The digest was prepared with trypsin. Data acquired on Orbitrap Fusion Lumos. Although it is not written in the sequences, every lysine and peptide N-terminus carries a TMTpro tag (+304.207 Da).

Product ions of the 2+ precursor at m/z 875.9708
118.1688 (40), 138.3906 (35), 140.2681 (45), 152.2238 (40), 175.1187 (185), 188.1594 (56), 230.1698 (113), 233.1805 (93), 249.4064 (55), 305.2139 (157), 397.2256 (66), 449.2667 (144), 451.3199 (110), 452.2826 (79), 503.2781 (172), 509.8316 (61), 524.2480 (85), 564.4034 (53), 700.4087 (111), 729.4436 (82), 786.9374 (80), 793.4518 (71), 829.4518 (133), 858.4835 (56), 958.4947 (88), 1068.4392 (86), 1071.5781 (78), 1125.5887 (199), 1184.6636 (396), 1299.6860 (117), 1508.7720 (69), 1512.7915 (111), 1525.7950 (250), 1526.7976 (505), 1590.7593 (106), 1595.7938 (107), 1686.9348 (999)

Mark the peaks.
y1 (175.1187), tag ion (305.2139), b2-CH4SO (503.2781), y7 (700.4087), b4-CH4SO (729.4436), b4 (793.4518), y8 (829.4518), b5-CH4SO (858.4835), y9 (958.4947), y10 (1071.5781), y11 (1184.6636), y12 (1299.6860)

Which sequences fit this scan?
M(ox)DLLEEQVAGAVR [near certain, 99%]